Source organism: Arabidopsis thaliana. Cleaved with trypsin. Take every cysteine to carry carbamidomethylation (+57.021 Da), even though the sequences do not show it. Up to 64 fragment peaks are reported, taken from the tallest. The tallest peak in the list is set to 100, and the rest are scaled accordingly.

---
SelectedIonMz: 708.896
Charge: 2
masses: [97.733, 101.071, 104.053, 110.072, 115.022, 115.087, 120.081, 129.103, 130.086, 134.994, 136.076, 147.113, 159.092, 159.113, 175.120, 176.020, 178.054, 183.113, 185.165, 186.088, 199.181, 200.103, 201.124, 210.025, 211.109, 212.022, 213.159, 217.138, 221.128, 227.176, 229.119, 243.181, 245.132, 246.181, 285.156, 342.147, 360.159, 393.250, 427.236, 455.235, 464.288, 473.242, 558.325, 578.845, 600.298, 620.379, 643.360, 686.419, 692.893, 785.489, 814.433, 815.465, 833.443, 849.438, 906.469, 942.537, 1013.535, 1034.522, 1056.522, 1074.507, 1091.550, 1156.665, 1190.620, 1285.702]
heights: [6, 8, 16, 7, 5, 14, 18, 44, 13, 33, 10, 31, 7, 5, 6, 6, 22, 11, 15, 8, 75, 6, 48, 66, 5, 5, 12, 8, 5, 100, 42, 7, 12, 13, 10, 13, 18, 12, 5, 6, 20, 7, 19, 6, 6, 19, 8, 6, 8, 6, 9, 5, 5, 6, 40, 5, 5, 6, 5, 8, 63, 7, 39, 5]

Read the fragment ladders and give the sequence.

Converting the precursor at m/z 708.896 (2+) to neutral mass gives 1415.777 Da.

y series, C-terminal residue first, counted from water plus a proton (19.018):
y1 147.113: +128.095 = K
y2 246.181: +99.068 = V
y3 393.250: +147.069 = F
y4 464.288: +71.038 = A
y? 620.379: +156.091 = a gap that could be R, or G + V
y? 906.469: +286.090 = a stretch that the mass alone does not identify
y? 1034.522: +128.053 = Q
y? 1091.550: +57.028 = G
y? 1190.620: +99.070 = V
Step from the last y ion to MH+: 226.16 = a gap consistent with L/I + L/I

Combined: [gap 226.16]VGQ[gap 286.090][gap 156.091]AFVK. These steps give only the mass of each gap.

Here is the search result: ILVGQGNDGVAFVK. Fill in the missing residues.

226.16 Da is IL, whose residues add up to 226.168.
286.090 Da is GND, whose residues add up to 286.091.
156.091 Da is GV, whose residues add up to 156.090.
The whole peptide comes to 1415.777 Da, against 1415.777 measured.

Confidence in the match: 0.99
Explained peaks: 147.113 is y1, 246.181 is y2, 393.250 is y3, 464.288 is y4, 620.379 is y6, 906.469 is y9, 1034.522 is y10, 1091.550 is y11, 1190.620 is y12, 227.176 is b2, 129.103 is y1-H2O, 130.086 is y1-NH3, 1285.702 is y13-H2O, 199.181 is a2, 185.165 is int LV-CO, 186.088 is int GQ, 213.159 is int LV, 285.156 is int VGQ, 101.071 is Q immonium, 120.081 is F immonium